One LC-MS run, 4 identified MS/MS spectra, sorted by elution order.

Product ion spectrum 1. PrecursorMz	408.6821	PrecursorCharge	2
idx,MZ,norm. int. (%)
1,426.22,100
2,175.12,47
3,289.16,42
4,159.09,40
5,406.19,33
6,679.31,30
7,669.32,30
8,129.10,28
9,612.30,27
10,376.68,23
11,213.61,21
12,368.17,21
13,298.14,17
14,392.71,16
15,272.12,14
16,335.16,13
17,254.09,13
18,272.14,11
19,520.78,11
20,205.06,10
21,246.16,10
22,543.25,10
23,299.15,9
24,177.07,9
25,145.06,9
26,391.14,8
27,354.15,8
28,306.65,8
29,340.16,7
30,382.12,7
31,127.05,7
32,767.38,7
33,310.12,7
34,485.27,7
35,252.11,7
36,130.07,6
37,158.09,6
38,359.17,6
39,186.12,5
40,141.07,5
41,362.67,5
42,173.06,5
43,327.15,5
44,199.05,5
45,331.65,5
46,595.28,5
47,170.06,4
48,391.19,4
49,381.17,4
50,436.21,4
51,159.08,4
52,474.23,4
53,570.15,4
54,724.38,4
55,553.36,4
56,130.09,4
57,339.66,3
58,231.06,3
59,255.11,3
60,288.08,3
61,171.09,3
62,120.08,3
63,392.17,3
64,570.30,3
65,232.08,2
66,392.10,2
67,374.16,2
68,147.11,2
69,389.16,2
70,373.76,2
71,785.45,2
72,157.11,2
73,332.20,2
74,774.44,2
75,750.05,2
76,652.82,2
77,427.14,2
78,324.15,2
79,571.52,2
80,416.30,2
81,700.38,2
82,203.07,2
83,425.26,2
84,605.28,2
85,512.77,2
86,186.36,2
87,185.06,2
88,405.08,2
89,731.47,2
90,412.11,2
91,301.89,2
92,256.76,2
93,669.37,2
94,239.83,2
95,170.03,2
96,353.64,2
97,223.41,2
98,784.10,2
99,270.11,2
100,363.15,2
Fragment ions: 141.07 is b2-CH4SO, 157.11 is y1-H2O, 158.09 is y1-NH3, 159.09 is immonium W, 175.12 is y1, 177.07 is a2, 205.06 is b2, 252.11 is int HN, 272.14 is y2-NH3, 289.16 is y2, 298.14 is y4-NH3++, 306.65 is y4++, 324.15 is int WH, 327.15 is b3-CH4SO, 335.16 is y5++, 363.15 is a3, 376.68 is precursor-CH4SO++, 381.17 is int GWH, 391.14 is b3, 426.22 is y3, 595.28 is y4-NH3, 612.30 is y4, 669.32 is y5
Interpretation: M[+15.9949]GWHNR (prob. 0.98)
Formula: C34H49N13O9S
Precursor error: -0.1 ppm
Cleavages seen: 5 of 5
Protein: Porphobilinogen deaminase (HMBS, P08397)
Residues whose order the peaks leave open: none

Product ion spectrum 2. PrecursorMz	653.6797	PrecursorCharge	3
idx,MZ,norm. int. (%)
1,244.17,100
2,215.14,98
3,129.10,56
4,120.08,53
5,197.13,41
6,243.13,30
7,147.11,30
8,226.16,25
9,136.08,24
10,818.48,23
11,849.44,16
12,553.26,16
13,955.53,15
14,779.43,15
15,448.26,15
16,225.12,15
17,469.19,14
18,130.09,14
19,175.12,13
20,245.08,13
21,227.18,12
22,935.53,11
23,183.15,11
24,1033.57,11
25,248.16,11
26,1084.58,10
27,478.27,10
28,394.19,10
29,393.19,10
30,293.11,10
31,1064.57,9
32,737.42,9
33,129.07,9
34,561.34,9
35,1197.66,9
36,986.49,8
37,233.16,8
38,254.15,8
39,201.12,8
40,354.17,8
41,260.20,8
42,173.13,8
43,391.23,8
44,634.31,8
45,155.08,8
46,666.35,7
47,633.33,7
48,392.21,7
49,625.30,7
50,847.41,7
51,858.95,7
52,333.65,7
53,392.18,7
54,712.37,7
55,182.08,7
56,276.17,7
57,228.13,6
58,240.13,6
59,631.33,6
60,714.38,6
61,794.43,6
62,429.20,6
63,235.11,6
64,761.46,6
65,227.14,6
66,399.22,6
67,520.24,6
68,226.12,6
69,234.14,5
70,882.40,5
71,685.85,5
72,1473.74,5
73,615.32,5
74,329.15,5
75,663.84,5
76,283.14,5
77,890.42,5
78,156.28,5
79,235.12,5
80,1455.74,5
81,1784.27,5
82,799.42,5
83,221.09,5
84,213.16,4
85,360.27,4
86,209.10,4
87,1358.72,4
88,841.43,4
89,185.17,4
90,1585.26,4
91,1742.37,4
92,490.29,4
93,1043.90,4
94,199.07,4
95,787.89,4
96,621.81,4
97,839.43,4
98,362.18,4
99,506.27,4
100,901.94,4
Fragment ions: 120.08 is immonium F, 129.10 is y1-H2O, 130.09 is y1-NH3, 147.11 is y1, 173.13 is int SI-CO, 201.12 is int SI, 215.14 is a2, 225.12 is b2-H2O, 226.16 is y2-H2O, 227.14 is y2-NH3, 227.18 is int IL, 243.13 is b2, 244.17 is y2, 245.08 is int ED, 276.17 is int FK, 354.17 is b3-H2O, 391.23 is y3, 448.26 is y4, 469.19 is b4-H2O, 478.27 is y9++, 520.24 is int EDFK, 561.34 is y5, 761.46 is y7, 794.43 is y14++, 818.48 is y8, 858.95 is y15++, 955.53 is y9, 986.49 is b8-H2O, 1084.58 is y10, 1197.66 is y11
Interpretation: ELEDFKLQ[+0.9840]HGSILGFPK (prob. 0.99)
Formula: C91H139N21O27
Precursor error: +1.2 ppm
Cleavages seen: 12 of 16
Residues whose order the peaks leave open: E1-L2, D4-K6, S11-I12

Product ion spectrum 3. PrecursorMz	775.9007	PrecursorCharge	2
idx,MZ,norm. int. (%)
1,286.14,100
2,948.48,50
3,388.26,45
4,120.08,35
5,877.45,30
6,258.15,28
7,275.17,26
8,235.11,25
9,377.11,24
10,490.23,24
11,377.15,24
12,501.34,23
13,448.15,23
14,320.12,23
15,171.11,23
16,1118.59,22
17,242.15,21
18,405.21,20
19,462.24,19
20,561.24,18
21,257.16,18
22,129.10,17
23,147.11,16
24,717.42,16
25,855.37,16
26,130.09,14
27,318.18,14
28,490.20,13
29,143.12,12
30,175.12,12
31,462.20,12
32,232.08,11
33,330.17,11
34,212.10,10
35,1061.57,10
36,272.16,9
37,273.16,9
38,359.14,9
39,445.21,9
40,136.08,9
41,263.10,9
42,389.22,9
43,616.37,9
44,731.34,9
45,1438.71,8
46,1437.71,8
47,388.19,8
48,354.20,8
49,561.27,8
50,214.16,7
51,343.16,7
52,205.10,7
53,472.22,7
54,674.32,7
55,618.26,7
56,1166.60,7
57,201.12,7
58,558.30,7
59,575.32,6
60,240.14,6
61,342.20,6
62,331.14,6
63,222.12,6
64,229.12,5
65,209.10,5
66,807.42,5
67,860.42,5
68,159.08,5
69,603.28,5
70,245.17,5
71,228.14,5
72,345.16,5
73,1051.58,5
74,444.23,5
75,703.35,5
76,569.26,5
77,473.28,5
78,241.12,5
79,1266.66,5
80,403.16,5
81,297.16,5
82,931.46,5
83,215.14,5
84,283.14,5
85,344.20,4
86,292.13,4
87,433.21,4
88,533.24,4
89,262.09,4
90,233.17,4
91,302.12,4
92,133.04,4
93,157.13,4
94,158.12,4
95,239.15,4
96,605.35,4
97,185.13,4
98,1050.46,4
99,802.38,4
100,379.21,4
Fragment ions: 120.08 is immonium F, 129.10 is y1-H2O, 130.09 is y1-NH3, 133.04 is immonium C(cam), 143.12 is a2, 147.11 is y1, 157.13 is int LA-CO, 171.11 is b2, 185.13 is int LA, 201.12 is int DI-CO, 205.10 is int FG, 229.12 is int DI, 232.08 is int AC[+57.0215], 235.11 is int DF-CO, 257.16 is y2-H2O, 258.15 is a3, 262.09 is int C[+57.0215]T, 263.10 is int DF, 275.17 is y2, 286.14 is b3, 318.18 is int FGL, 320.12 is int GDF, 330.17 is int TDI, 342.20 is int DIL, 345.16 is int LAC[+57.0215], 377.11 is int C[+57.0215]TD, 377.15 is int GDFG, 388.26 is y3, 389.22 is int FGLA, 405.21 is a4, 433.21 is b4, 448.15 is int AC[+57.0215]TD, 462.24 is a5, 472.22 is b5-H2O, 490.20 is int C[+57.0215]TDI, 490.23 is b5, 501.34 is y4, 616.37 is y5, 717.42 is y6, 860.42 is y7-NH3, 877.45 is y7, 931.46 is y8-NH3, 948.48 is y8, 1050.46 is b10, 1061.57 is y9, 1118.59 is y10, 1437.71 is y13, 1438.71 is y13 isotope
Interpretation: IGDFGLAC[+57.0215]TDILQK (prob. 0.99)
Formula: C68H111N17O22S
Precursor error: +3.7 ppm
Cleavages seen: 13 of 13
Protein: Eukaryotic translation initiation factor 2-alpha kinase 1 (EIF2AK1, Q9BQI3)
Residues whose order the peaks leave open: none
Probable co-eluting peptide: AVAHVDDM[+15.9949]PNALSALSDLHAHK [z=3] - 242.15 is b3, 379.21 is b4, 605.35 is y5, 807.42 is y7, 855.37 is b8

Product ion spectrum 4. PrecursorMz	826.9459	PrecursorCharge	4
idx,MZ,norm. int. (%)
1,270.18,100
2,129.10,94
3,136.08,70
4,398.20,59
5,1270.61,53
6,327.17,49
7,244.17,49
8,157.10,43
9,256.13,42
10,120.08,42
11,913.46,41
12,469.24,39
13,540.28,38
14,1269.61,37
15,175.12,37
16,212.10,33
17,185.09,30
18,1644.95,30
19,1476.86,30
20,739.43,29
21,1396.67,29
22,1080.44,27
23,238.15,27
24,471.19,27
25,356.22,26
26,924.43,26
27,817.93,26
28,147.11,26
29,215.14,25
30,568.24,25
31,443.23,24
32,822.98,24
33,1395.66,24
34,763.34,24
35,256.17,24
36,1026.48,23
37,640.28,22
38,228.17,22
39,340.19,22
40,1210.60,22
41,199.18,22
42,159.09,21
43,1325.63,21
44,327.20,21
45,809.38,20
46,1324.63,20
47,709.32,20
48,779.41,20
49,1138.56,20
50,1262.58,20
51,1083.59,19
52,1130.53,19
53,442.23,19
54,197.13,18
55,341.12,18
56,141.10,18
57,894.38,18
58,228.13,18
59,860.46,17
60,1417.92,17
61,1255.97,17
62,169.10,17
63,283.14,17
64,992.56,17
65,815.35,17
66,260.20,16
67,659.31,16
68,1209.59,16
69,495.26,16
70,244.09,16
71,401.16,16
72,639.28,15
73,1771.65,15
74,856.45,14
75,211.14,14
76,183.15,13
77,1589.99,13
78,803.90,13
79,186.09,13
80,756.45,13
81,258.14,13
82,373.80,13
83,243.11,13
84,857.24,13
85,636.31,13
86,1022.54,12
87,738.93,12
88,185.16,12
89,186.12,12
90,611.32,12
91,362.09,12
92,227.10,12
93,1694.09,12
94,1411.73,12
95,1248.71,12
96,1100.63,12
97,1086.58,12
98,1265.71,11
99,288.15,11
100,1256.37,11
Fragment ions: 129.10 is y1-H2O, 147.11 is y1, 157.10 is a2, 185.09 is b2, 228.13 is a3, 243.11 is int GGQ, 256.13 is b3, 260.20 is y2, 327.17 is b4, 340.19 is int PEL, 398.20 is b5, 469.24 is b6, 540.28 is b7, 738.93 is y15++, 822.98 is y17++, 992.56 is y20++, 1476.86 is y15, 1644.95 is y17
Interpretation: [+42.0106]-AAAAAAAVGGQQPSQPELPAPGLALDKAATAAHLK (prob. 0.90)
Formula: C145H238N42O46
Precursor error: -0.9 ppm
Cleavages seen: 11 of 34
Protein: E3 ubiquitin-protein ligase UBR3 (UBR3, Q6ZT12)
Residues whose order the peaks leave open: A1-A2, V8-Q15, P16-L18, P19-A20, P21-H33

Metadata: The analysed material came from Homo sapiens. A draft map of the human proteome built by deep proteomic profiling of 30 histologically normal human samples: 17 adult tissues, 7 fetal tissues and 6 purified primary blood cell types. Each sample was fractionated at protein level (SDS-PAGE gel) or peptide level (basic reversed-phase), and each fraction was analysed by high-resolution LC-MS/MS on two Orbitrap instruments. Sample details: clinical group: histologically normal; time: fetal; material: liver; extract: basic reversed-phase peptide fractionation; method: basic reversed-phase fractionation, LTQ Orbitrap Elite; fraction: 17. The proteins were cleaved with trypsin. Dissociation method: HCD.